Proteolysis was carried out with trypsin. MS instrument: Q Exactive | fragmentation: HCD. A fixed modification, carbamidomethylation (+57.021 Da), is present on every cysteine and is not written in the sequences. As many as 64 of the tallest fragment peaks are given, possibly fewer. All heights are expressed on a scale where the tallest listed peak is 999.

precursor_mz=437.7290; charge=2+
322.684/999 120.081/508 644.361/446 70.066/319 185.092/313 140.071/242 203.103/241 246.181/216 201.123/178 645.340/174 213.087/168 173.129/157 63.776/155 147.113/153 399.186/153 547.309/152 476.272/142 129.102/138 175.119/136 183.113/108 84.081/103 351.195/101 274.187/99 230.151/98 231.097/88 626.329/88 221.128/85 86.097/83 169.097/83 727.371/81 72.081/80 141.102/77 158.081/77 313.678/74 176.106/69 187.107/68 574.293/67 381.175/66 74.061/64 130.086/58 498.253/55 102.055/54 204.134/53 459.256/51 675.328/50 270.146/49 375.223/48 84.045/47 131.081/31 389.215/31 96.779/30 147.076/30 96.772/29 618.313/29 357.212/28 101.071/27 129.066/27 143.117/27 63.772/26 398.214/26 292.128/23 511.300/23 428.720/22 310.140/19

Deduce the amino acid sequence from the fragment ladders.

For the precursor at m/z 437.7290 in charge state 2+, the neutral mass is 873.443 Da.

y series | from C-terminus | start H2O + H+ (19.018):
y1 147.113: +128.095 = K
y2 246.181: +99.068 = V
y3 375.223: +129.042 = E
y4 476.272: +101.049 = T
y5 547.309: +71.037 = A
y6 644.361: +97.052 = P
The last y ion falls 230.09 short of MH+, which corresponds to a gap consistent with E + T, or M + V

b ladder, starting at 1.007 for a proton, read from the N-terminus:
b2 231.097: +230.090 = a gap consistent with E + T, or M + V
b4 399.186: +168.089 = a gap consistent with A + P

These steps get as far as {230.090}PATEVK, leaving the gaps open.

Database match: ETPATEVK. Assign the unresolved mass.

230.090: ET, 230.090 by calculation
Peptide mass: 873.444 Da (calculated).

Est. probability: 99%
Assigned peaks:
| m/z | ion |
|---|---|
| 147.113 | y1 +K |
| 246.181 | y2 +V |
| 375.223 | y3 +E |
| 476.272 | y4 +T |
| 547.309 | y5 +A |
| 644.361 | y6 +P |
| 322.684 | y6²⁺ |
| 231.097 | b2 +ET |
| 399.186 | b4 +PA |
| 129.102 | y1-H2O |
| 130.086 | y1-NH3 |
| 357.212 | y3-H2O |
| 313.678 | y6-H2O²⁺ |
| 213.087 | b2-H2O |
| 310.140 | b3-H2O |
| 381.175 | b4-H2O |
| 102.055 | a1 |
| 203.103 | a2 |
| 428.720 | prec-H2O²⁺ |
| 141.102 | int PA-CO |
| 169.097 | int PA |
| 270.146 | int TPA |
| 498.253 | int PATEV |
| 70.066 | P immonium |
| 72.081 | V immonium |
| 74.061 | T immonium |
| 84.045 | E-H2O immonium |
| 84.081 | K-NH3 immonium |